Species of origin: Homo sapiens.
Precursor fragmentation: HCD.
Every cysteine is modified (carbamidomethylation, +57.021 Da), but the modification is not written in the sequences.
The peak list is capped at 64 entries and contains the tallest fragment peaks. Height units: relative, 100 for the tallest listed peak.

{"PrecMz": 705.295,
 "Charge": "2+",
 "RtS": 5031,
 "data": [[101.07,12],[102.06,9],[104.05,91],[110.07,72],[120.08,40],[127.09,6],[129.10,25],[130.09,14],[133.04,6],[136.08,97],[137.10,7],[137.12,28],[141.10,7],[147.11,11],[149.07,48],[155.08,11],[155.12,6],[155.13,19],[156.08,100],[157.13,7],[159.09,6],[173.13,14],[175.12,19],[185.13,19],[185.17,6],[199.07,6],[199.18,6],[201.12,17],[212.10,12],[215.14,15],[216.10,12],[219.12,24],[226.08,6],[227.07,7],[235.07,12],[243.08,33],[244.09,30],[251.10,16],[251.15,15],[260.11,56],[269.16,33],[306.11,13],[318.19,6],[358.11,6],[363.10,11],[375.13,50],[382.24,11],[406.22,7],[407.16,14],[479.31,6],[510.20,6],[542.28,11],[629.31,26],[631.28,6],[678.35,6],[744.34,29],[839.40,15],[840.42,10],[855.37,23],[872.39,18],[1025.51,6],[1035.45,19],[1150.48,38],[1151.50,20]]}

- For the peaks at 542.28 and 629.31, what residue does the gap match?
  Gap of 87.03 observed, consistent with residue mass 87.03 for serine (S).

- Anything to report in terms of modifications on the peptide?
  None to report.

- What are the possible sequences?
  MQDYQDSCILH - near certain

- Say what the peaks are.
  156.08: y1
269.16: y2
382.24: y3
542.28: y4
629.31: y5
744.34: y6
872.39: y7
1035.45: y8
1150.48: y9
260.11: b2
375.13: b3
251.15: y2-H2O
855.37: y7-NH3
243.08: b2-NH3
358.11: b3-NH3
216.10: QD-CO internal
244.09: QD internal
363.10: DSC internal
407.16: QDY internal
101.07: imm(Q)
104.05: imm(M)
110.07: imm(H)
133.04: imm(C(cam))
136.08: imm(Y)

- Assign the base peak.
  You are looking at y1 at m/z 156.08, which corresponds to the last residue (H), charge 1+.

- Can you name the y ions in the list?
  y1, y2, y3, y4, y5, y6, y7, y8 and y9.

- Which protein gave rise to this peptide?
  Ubiquitin carboxyl-terminal hydrolase 8 (USP8, P40818), residues 207 to 217.

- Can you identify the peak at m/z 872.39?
  mz=872.39; ion=y7; description=the last 7 residues (QDSCILH), charge 1+